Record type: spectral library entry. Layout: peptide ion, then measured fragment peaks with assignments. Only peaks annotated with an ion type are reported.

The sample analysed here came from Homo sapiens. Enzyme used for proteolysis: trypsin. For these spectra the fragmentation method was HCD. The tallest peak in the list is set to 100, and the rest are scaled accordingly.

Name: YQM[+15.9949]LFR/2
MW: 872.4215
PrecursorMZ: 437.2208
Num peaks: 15
120.0817 17 F immonium
136.0764 100 Y immonium
175.1198 25 y1
275.1041 8 b2-NH3
292.1302 14 b2
305.1620 2 y2-NH3
322.1879 20 y2
405.2205 3 parent-CH4SO 2+
435.2735 24 y3
439.1687 2 b3
518.3117 54 y4-CH4SO
582.3099 37 y4
646.3684 17 y5-CH4SO
693.3387 12 y5-NH3
710.3644 14 y5
Confidence in the match: firm, 99%